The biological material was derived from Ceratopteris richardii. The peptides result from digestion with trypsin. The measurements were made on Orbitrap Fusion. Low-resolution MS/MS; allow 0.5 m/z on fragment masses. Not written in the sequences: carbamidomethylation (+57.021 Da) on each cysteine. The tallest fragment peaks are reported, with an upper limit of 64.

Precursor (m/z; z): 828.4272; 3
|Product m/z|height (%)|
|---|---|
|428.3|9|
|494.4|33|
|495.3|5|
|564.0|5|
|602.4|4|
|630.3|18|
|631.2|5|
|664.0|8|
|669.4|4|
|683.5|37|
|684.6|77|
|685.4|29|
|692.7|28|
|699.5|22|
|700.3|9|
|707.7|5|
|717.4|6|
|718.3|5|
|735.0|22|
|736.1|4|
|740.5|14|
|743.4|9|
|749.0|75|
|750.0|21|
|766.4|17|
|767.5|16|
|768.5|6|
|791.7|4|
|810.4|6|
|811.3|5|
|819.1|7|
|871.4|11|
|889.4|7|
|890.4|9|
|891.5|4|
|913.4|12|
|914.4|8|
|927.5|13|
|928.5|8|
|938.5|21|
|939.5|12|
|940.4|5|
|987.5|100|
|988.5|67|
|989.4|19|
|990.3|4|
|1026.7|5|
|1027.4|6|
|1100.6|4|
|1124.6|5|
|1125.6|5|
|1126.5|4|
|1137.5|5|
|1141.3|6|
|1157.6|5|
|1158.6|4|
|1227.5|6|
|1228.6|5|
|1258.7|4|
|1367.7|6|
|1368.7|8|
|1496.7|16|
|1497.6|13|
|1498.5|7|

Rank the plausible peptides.
AEEALHDFVNVTGIPFLPTPMGK (confidence 0.99)

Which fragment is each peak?
987.5 -> y9, 749.0 -> b14^2, 988.5 -> y9 isotope, 683.5 -> b13-H2O^2, 494.4 -> y9^2, 692.7 -> b13^2, 630.3 -> y6, 766.4 -> b7, 1496.7 -> b14, 1497.6 -> b14 isotope, 927.5 -> b17^2, 913.4 -> b8, 871.4 -> b16^2, 890.4 -> y8, 743.4 -> y7, 664.0 -> b12^2, 914.4 -> b8 isotope, 631.2 -> y6 isotope, 1157.6 -> y11, 1026.7 -> b19^2, 1258.7 -> y12, 1158.6 -> y11 isotope, 891.5 -> y8 isotope, 1100.6 -> y10

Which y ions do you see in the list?
y6, y7, y8, y9, y10, y11 and y12.

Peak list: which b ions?
b7, b8, b12, b13, b14, b16, b17 and b19.

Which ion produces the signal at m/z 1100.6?
m/z 1100.6 represents y10, namely the last 10 residues (IPFLPTPMGK), charge 1+.

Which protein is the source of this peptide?
2-hydroxyacyl-CoA lyase (KP509_25G075700, A0A8T2RUJ0), residues 229 to 251.